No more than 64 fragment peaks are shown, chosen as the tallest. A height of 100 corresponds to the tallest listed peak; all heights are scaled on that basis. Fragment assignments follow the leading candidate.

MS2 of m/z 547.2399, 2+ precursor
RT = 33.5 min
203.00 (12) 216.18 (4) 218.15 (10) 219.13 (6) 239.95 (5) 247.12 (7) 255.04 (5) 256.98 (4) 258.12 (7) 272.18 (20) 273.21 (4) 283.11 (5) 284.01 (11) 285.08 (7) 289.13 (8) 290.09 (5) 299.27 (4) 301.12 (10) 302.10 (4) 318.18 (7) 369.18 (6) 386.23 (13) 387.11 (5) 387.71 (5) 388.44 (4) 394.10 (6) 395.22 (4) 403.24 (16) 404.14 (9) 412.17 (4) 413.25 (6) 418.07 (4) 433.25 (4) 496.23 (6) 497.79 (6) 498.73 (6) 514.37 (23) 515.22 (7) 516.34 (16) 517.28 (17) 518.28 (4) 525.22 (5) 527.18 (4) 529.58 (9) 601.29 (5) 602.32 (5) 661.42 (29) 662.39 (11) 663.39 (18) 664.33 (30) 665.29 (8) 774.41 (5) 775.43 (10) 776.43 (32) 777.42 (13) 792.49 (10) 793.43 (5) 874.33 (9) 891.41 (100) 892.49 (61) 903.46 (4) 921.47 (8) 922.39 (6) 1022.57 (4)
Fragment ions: y7 (891.41), y7 13C (892.49), y6 (776.43), y5 (661.42), y4 (514.37), y2 (272.18), y3 (386.23), y6 13C (777.42), b2 (203.00), y5 13C (662.39), y7-17 (874.33), b3 (318.18), y4 13C (515.22), y3-17 (369.18), y8 (1022.57), b4 (433.25)
First choice: AMDDFQNPR
Match probability: 99%
Modifications: none; Formula: C45H68N14O16S; Monoisotopic mass: 1092.4658 Da; Precursor error: -0.5 ppm; Intensity explained: 50%; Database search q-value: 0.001; Observed mass: 1092.465 Da; Specificity: one end was not made by the enzyme

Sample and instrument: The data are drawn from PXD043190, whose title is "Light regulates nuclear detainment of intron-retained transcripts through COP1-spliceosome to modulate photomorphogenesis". Origin (species): Arabidopsis thaliana. Recorded for this sample: genotype: DCS6 overexpression (YFP tag); treatment: immunoprecipitation bait DCS6 (YFP tag). Digestion enzyme: trypsin. For these measurements the instrument was Orbitrap Fusion and fragmentation was done by HCD. Fragments were measured at unit resolution, so match them within 0.5 m/z.